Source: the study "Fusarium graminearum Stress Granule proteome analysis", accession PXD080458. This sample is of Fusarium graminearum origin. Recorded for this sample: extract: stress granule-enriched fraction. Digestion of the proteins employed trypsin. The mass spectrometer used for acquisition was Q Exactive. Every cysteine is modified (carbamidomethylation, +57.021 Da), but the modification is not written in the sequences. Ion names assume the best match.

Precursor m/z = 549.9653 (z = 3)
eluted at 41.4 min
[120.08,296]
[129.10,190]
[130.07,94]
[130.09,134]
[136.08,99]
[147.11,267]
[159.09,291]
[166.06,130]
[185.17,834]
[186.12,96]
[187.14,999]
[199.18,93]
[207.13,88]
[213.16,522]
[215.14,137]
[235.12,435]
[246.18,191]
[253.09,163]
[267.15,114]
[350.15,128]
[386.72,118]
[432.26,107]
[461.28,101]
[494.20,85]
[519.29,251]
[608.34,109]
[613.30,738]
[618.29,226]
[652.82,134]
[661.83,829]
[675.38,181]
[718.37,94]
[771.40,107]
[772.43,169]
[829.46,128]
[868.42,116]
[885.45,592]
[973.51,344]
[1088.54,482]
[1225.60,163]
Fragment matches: 147.11: y1; 246.18: y2; 432.26: y3; 519.29: y4; 772.43: y7; 386.72: y7++; 829.46: y8; 1088.54: y11; 1225.60: y12; 613.30: y12++; 661.83: y13++; 718.37: y14++; 213.16: b2; 675.38: b6; 973.51: b10; 129.10: y1-H2O; 130.09: y1-NH3; 652.82: y13-H2O++; 185.17: a2; 207.13: int(PH-CO); 235.12: int(PH); 253.09: int(HD); 350.15: int(PHD); 494.20: int(PHDGS); 159.09: Imm-W
Leading candidate: VLIPHDGSGPGVSWVK, 99%
Chemical formula: C76H118N20O21
Precursor mass error: -2.4 ppm
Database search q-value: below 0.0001
Residues whose order the peaks leave open: V1-L2, G7-S8, G11-V12